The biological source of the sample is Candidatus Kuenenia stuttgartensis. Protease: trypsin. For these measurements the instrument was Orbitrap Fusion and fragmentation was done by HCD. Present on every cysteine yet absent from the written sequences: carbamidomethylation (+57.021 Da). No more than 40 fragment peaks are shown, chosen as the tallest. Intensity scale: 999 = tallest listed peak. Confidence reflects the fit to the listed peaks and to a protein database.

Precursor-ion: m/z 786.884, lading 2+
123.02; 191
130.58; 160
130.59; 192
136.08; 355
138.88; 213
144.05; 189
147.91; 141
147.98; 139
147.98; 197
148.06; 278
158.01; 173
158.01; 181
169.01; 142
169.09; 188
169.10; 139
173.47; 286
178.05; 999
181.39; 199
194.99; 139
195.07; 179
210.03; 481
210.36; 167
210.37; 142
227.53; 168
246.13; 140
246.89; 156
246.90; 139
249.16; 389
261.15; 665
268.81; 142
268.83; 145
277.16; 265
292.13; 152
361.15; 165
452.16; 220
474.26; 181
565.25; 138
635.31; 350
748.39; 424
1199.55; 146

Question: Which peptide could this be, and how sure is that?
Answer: YIETQIYQCILE [99%]

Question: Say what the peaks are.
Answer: 261.15 = y2, 748.39 = b6, 249.16 = a2, 136.08 = immonium Y, 635.31 = b5, 148.06 = y1, 277.16 = b2, 452.16 = internal YQC, 1199.55 = b9, 565.25 = internal IYQC